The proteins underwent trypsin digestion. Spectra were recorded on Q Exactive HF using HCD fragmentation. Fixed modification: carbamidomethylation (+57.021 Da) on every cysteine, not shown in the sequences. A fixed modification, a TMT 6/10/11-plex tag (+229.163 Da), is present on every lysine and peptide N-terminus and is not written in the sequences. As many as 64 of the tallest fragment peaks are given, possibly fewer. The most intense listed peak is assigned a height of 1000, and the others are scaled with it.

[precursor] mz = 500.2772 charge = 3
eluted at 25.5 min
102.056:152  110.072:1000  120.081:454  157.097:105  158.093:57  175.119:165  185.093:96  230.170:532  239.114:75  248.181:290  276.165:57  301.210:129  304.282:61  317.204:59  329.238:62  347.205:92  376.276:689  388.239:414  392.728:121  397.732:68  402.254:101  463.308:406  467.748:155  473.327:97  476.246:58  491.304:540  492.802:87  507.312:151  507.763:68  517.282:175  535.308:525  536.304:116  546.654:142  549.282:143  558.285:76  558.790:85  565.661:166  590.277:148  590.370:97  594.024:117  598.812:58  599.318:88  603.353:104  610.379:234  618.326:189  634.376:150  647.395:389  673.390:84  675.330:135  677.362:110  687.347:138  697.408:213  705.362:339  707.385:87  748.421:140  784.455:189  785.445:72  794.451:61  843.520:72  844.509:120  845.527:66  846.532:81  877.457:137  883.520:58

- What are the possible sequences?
  ASETSPSFSK
Match probability: 99%

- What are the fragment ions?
  102.056 immonium E | 120.081 immonium F | 230.170 cleaved tag | 301.210 b1 | 376.276 y1 | 388.239 b2 | 397.732 y5^2+ | 463.308 y2 | 517.282 b3 | 610.379 y3 | 618.326 b4 | 677.362 a5 | 687.347 b5-H2O | 697.408 y4 | 705.362 b5

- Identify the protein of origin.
  Ataxin 2 (Atxn2, A0A8I5ZRB2), residues 869 to 878; number of other genes with the same peptide: 1.

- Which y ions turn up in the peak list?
  y1, y2, y3, y4 and y5.

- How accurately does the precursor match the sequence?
  Theoretical m/z 500.2766; mass error +1.1 ppm.